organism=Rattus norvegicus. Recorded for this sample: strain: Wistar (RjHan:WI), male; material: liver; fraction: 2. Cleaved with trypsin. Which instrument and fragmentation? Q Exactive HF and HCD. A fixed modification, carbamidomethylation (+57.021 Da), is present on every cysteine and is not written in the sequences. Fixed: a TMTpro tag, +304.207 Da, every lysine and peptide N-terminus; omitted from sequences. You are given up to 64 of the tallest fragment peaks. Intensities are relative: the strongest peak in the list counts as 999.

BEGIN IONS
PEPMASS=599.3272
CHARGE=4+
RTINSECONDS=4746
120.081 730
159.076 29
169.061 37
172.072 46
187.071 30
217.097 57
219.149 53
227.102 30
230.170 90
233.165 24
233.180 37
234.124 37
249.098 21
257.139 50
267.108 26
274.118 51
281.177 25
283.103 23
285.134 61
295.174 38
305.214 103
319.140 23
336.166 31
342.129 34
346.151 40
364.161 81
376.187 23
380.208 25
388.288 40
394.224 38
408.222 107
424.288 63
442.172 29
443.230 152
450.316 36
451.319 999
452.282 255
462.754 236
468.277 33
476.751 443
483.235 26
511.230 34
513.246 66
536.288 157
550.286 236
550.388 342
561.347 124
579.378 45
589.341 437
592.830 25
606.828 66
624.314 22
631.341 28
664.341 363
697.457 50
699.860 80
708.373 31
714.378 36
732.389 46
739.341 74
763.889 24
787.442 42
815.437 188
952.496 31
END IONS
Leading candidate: FHPEHFLDAQGNFVK
Match confidence: 99%
Molecular formula: C100[13C]14H166N24[15N]4O28; Monoisotopic mass: 2393.2777 Da; Explained intensity: 81%; Bonds covered: 12 of 14
Interpreted peaks: y1 = 451.319 | immonium F = 120.081 | b5^2+ = 476.751 | b2 = 589.341 | b8^2+ = 664.341 | y2 = 550.388 | b1 = 452.282 | b6^2+ = 550.286 | b4 = 815.437 | b8^3+ = 443.230 | a2 = 561.347 | b4^2+ = 408.222 | tag ion = 305.214 | HPE internal = 364.161 | b9^2+ = 699.860 | PEHFLD internal = 739.341 | b7^2+ = 606.828 | HFLD internal = 513.246 | a1 = 424.288 | HF internal = 285.134 | HF-CO internal = 257.139 | y3 = 697.457 | GN internal = 172.072 | a4 = 787.442 | HPE-H2O internal = 346.151 | b2^2+ = 295.174 | PEHF internal = 511.230 | b5 = 952.496 | PE internal = 227.102 | DA internal = 187.071 | DA-CO internal = 159.076 | EH internal = 267.108 | b10^2+ = 763.889 | FLD internal = 376.187 | GNF internal = 319.140 | PEHFL internal = 624.314 | EH-H2O internal = 249.098